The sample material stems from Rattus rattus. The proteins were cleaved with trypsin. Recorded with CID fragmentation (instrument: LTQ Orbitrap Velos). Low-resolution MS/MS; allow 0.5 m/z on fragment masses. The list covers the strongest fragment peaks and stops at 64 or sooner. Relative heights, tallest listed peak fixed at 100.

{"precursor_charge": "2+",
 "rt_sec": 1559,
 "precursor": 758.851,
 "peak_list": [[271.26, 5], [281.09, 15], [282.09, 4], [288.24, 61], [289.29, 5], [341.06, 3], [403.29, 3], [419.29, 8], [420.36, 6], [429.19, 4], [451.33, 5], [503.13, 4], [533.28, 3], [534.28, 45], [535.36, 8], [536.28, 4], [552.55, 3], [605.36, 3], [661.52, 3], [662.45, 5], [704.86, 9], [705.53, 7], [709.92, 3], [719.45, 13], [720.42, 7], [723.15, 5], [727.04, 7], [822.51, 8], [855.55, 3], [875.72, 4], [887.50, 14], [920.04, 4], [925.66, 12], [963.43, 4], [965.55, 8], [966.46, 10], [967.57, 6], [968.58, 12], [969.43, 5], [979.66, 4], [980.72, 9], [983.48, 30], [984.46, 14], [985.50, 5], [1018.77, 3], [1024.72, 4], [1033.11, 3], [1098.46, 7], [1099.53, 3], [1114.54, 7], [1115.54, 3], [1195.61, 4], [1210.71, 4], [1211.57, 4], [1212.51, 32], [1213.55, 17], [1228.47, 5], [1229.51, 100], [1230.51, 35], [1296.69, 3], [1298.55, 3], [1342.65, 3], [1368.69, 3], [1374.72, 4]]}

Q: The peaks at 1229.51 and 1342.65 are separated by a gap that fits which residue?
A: The residue mass of leucine or isoleucine (L/I) is 113.08, which matches the gap of 113.14.

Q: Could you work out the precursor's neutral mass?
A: Mass (neutral) 1515.687 Da, computed as (m/z − 1.00728) × 2.

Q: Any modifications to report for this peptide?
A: Yes, record an iTRAQ 8-plex tag on the N-terminus and carbamidomethylation on C4.

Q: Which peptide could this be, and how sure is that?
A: {"(itraq8)-NDQC(cam)YEDIR": "very strong"}

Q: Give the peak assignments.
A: y2-NH3+ 271.26 | y2+ 288.24 | y3+ 403.29 | b1+ 419.29 | b2+ 534.28 | b2+ M+1 535.36 | b3+ 662.45 | b4+ 822.51 | y7-NH3+ 966.46 | b5-NH3+ 968.58 | b5-NH3+ M+1 969.43 | y7+ 983.48 | y7+ M+1 984.46 | b5+ 985.50 | y8+ 1098.46 | y8+ M+1 1099.53 | b6+ 1114.54 | b6+ M+1 1115.54 | b7-H2O+ 1211.57 | b7-NH3+ 1212.51 | b7-NH3+ M+1 1213.55 | b7+ 1229.51 | b7+ M+1 1230.51 | b8+ 1342.65

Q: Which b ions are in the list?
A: b1, b2, b3, b4, b5, b6, b7 and b8.

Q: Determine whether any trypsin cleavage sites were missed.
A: No missed cleavages.